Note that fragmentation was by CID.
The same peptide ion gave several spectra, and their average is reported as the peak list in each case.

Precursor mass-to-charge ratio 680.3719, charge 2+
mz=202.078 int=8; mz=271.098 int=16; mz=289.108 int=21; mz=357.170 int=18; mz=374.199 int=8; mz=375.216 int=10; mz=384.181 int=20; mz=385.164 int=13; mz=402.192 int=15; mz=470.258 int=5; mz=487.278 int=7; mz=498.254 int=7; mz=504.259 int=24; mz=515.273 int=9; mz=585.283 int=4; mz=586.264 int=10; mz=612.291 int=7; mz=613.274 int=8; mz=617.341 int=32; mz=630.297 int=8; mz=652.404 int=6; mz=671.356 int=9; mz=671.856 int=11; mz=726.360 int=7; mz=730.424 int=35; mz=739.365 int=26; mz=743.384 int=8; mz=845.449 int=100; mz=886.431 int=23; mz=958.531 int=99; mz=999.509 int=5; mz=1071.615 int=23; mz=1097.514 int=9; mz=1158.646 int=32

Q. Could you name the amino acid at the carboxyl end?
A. K, lysine.

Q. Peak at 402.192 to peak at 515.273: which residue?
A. Delta = 113.081; match: leucine or isoleucine (L/I) (residue mass 113.084).

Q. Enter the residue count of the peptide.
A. It has 12 residues.

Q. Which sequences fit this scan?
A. SNSLLDLIEDLK
How sure: 99%

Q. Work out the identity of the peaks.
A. b2 202.078, b3-18 271.098, b3 289.108, a4 374.199, y3 375.216, b4-18 384.181, b4-17 385.164, b4 402.192, a5 487.278, b5-17 498.254, y4 504.259, b5 515.273, b6-18 612.291, b6-17 613.274, y5 617.341, b6 630.297, precursor-18(2+) 671.356, precursor-17(2+) 671.856, b7-17 726.360, y6 730.424, b7 743.384, y7 845.449, y8 958.531, y9 1071.615, y10 1158.646

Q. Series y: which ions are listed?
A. y3, y4, y5, y6, y7, y8, y9 and y10.

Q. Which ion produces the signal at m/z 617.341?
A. It is y5 at m/z 617.341: the last 5 residues (IEDLK), charge 1+.

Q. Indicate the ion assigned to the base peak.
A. Peak m/z 845.449 -> y7: the last 7 residues (DLIEDLK), charge 1+.

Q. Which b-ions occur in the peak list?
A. b2, b3, b4, b5, b6 and b7.